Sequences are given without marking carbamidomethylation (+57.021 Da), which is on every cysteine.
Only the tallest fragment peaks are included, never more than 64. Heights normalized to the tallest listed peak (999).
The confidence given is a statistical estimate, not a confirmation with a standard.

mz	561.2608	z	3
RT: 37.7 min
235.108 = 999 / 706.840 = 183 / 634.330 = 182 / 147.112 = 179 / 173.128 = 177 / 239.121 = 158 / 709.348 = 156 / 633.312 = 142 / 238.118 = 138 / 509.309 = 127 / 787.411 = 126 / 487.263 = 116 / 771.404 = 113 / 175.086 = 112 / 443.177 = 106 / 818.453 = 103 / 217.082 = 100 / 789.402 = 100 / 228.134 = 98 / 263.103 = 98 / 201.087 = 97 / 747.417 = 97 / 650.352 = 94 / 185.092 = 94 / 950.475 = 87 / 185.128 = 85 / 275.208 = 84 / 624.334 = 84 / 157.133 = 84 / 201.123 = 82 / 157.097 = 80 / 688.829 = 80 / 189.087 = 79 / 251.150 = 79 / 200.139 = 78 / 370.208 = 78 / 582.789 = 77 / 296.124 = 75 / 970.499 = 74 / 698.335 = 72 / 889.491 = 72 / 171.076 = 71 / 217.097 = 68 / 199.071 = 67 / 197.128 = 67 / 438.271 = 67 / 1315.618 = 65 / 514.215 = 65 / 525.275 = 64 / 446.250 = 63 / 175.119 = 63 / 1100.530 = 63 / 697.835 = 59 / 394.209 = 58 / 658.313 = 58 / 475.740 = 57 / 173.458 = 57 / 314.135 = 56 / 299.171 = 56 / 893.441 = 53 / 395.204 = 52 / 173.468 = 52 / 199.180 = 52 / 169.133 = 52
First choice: ESAETDVYHFEGGIK
ID confidence: 0.99
Formula: C74H108N18O27
Calculated monoisotopic mass: 1680.7631 Da
Error: -1.5 ppm
Explained intensity: 20%
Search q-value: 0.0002
Order not shown by the fragments: E1-S2, F10-I14
Assignments: 147.112 (y1), 189.087 (a2), 199.071 (b2-H2O), 217.082 (b2), 394.209 (y7^2), 475.740 (y8^2), 525.275 (y9^2), 582.789 (y10^2), 633.312 (y11^2), 650.352 (y6), 688.829 (y12-H2O^2), 697.835 (y12^2), 698.335 (y12^2 M+1), 787.411 (y7), 950.475 (y8)

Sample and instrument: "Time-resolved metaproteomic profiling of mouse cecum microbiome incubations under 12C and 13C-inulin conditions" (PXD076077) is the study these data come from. Enzyme used for proteolysis: trypsin. The instrument was Orbitrap Fusion, and the fragmentation method was HCD.